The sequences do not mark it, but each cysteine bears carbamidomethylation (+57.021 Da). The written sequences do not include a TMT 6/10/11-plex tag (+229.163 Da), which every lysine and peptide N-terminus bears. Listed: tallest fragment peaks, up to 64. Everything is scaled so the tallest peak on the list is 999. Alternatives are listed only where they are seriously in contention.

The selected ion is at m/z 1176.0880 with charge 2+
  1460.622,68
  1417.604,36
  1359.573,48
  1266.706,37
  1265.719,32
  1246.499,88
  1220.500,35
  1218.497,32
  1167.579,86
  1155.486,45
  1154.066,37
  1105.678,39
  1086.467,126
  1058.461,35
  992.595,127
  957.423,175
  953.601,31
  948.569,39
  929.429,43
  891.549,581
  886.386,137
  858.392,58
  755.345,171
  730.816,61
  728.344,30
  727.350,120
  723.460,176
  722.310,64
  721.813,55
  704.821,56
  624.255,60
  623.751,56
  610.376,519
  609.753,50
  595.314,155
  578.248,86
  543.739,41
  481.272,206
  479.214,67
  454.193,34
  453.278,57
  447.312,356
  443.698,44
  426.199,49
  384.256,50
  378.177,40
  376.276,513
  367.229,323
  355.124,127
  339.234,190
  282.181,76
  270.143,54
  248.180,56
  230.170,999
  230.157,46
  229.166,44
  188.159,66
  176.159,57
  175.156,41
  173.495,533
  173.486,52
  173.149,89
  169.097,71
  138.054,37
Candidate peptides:
* HNNCMAECLTPAIYAK - 99%
Modifications: only the fixed ones; Formula: C95[13C]8H165N25[15N]2O29S3; Calculated monoisotopic mass: 2350.1638 Da; Intensity explained: 75%; Backbone bonds with an ion: 14 of 15; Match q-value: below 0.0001; Order not fixed by the main ion series: P11-A12
What each peak is: 169.097 internal PA, 230.170 cleaved tag, 270.143 internal TPA, 282.181 internal PAI, 339.234 a1, 367.229 b1, 376.276 y1, 447.312 y2, 453.278 a2, 481.272 b2, 595.314 b3, 610.376 y3, 623.751 b8²⁺, 624.255 b8²⁺+i, 721.813 b10-H2O²⁺, 722.310 b10-NH3²⁺, 723.460 y4, 727.350 a4, 730.816 b10²⁺, 755.345 b4, 858.392 a5, 886.386 b5, 891.549 y6, 929.429 a6, 957.423 b6, 992.595 y7, 1086.467 b7, 1105.678 y8, 1167.579 precursor-NH3²⁺, 1218.497 a8, 1246.499 b8, 1265.719 y9, 1359.573 b9, 1460.622 b10

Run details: Organism of origin: Sus scrofa domesticus. The peptides result from digestion with trypsin. Mass spectrometer Orbitrap Fusion, fragmentation HCD.